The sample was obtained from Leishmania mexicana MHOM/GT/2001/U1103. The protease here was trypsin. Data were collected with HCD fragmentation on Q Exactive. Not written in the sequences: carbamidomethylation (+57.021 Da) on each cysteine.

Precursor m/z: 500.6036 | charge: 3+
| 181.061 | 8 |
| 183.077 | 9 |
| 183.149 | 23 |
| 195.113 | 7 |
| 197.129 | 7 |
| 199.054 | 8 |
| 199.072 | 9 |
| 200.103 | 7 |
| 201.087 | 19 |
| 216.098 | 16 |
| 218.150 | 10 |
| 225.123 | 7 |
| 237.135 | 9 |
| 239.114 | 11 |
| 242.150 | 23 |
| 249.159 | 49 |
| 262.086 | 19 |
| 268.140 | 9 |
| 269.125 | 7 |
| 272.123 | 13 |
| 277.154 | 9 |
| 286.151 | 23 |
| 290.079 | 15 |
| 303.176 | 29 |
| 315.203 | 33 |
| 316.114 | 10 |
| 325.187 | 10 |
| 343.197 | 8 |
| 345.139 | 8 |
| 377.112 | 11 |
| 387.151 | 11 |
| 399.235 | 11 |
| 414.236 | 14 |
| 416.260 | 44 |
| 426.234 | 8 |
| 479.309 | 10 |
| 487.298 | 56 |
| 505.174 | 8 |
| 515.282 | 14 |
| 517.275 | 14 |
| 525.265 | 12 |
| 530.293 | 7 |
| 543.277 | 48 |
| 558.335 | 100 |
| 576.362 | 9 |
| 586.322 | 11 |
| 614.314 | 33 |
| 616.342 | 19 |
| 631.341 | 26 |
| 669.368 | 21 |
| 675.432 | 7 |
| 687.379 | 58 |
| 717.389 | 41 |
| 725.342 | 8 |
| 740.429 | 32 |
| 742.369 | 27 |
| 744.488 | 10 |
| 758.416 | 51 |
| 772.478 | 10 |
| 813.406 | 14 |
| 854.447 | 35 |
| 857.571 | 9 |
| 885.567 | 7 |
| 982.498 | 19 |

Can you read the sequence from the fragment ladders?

The precursor at m/z 500.6036, charge 3+, has a neutral mass of 1498.789 Da.

y series, read from the C-terminus, beginning at water plus a proton (19.018):
y2 303.176: +284.158 = a mass that would fit Q + R
y3 416.260: +113.084 = L/I
y4 487.298: +71.038 = A
y5 558.335: +71.037 = A
y6 687.379: +129.044 = E
y7 758.416: +71.037 = A
End of the y ladder to MH+: 741.38 = a gap, left open

Reading from the N-terminal end, the b series starts at a proton (1.007):
b? 343.197: +342.190 = a mass that would fit R + W
b? 414.236: +71.039 = A
b? 543.277: +129.041 = E
b? 614.314: +71.037 = A
b? 742.369: +128.055 = Q
b? 813.406: +71.037 = A

Reading, N- to C-terminus: [342.190]AEAQAEAAL[284.158] (unresolved stretches are given as masses). L stands for leucine or isoleucine, which have the same mass.

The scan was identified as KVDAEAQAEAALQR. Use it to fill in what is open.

342.190: KVD, 342.190 by calculation
284.158: QR, 284.160 by calculation
Peptide mass: 1498.774 Da (calculated).

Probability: 90%
Annotated peaks: [(183.08, "AE-H2O internal"), (200.10, "AQ internal"), (201.09, "AE internal"), (242.15, "LQ internal"), (272.12, "AEA internal"), (286.15, "y(2)-NH3+"), (303.18, "y(2)+"), (315.20, "a(3)+"), (316.11, "DAE internal"), (325.19, "b(3)-H2O+"), (343.20, "b(3)+"), (387.15, "DAEA internal"), (399.24, "y(3)-NH3+"), (414.24, "b(4)+"), (416.26, "y(3)+"), (487.30, "y(4)+"), (515.28, "a(5)+"), (525.27, "b(5)-H2O+"), (543.28, "b(5)+"), (558.34, "y(5)+"), (586.32, "a(6)+"), (614.31, "b(6)+"), (669.37, "y(6)-H2O+"), (687.38, "y(6)+"), (725.34, "b(7)-NH3+"), (742.37, "b(7)+"), (758.42, "y(7)+"), (813.41, "b(8)+")]
Probably mixed in: CESQELPPRKPPVIKPINTPAK, charge 5, m/z 500.68; its peaks: y(2)+ 218.15, b(2)+ 290.08, b(3)+ 377.11, b(4)+ 505.17, y(5)+ 530.29, y(7)+ 740.43